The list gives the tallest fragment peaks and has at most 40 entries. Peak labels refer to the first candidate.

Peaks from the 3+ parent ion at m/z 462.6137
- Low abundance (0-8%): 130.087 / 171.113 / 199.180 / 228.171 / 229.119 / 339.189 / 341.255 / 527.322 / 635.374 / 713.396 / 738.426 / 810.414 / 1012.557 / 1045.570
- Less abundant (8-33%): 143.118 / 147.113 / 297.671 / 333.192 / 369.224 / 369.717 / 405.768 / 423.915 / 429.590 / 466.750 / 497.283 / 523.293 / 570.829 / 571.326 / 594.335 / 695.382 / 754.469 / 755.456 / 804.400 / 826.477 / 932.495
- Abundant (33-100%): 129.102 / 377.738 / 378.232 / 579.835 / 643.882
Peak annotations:
ion	m/z
y1 +K	147.113
y2 +W	333.192
y6	804.400
y7 +K	932.495
y7^2	466.750
y8 +L	1045.570
y8^2	523.293
y9^2 +L	579.835
y10^2 +K	643.882
y10^3	429.590
b2 +VK	228.171
b3 +L	341.255
b9^2	527.322
y1-H2O	129.102
y1-NH3	130.087
y9-H2O^2	570.829
y9-NH3^2	571.326
y10-NH3^2	635.374
What it could be:
  VKLLKERGEWK (99%)
Calculated mass: 1384.8191 Da
Precursor mass error: +0.1 ppm
Matched intensity: 55%
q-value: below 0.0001
Protein match: Small basic protein (Amuc_0243, B2UMD7)
Stretches of unproven order: E6-E9
Apparently also in the isolation window: LDTPPAGPR (2+), giving b2 229.119, y5 497.283, y6 594.335, y7 695.382, y8 810.414

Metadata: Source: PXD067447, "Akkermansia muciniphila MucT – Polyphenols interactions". The sample was taken from Akkermansia muciniphila ATCC BAA-835. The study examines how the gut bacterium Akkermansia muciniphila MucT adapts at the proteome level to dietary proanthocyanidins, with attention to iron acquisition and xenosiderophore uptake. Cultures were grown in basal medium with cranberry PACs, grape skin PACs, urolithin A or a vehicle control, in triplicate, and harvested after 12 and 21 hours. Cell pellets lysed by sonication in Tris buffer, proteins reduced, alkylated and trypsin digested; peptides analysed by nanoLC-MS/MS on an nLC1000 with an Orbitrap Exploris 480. The proteins underwent trypsin digestion. Recorded with HCD fragmentation (instrument: Orbitrap Exploris 480).